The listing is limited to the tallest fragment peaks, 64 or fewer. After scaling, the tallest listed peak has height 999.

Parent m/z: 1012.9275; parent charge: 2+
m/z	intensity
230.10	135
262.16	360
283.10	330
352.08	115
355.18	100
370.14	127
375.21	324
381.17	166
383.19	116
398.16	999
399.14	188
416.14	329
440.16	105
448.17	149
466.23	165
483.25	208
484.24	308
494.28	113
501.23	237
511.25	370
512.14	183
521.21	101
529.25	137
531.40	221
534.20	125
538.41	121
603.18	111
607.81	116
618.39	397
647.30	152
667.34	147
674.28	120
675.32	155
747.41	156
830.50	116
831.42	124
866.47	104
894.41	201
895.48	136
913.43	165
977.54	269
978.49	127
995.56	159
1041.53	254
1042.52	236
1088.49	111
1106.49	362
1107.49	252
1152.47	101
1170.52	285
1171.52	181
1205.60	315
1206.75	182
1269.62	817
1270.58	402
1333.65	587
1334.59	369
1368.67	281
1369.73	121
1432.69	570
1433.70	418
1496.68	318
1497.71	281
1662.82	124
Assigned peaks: 398.16: b4-H2O, 1333.65: y11, 618.39: y6, 511.25: b5-H2O, 1334.59: y11 M+1, 262.16: y2, 283.10: b3-H2O, 416.14: b4, 375.21: y3, 1496.68: y12, 1170.52: y10, 1497.71: y12 M+1, 1041.53: y9, 501.23: a5, 531.40: y5, 894.41: y8, 1171.52: y10 M+1, 747.41: y7, 675.32: b6-NH3, 667.34: y11++, 529.25: b5, 895.48: y8 M+1, 674.28: b6-H2O, 521.21: y9++
Candidates:
1) EGNDLYYEM[+15.9949]M[+15.9949]ESGVIDK: high
Modified residues: oxidation on M9 and oxidation on M10 | Monoisotopic mass: 2023.8391 Da | Precursor mass error: +0.7 ppm | Bonds covered: 11 of 16 | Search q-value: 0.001 | Neutral mass: 2023.840 Da | Residues whose order the peaks leave open: E1-D4, G13-V14, D16-K17

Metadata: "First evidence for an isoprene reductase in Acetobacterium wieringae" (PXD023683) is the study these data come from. Sample details: organism: enrichment culture (Acetobacterium wieringae and Comamonas sp.); material: cells; medium: H2/bicarbonate minimal medium; treatment: no isoprene; time: 10 days. Proteolysis was carried out with trypsin. These are HCD spectra acquired on Orbitrap Fusion Lumos. Low-resolution MS/MS; allow 0.5 m/z on fragment masses.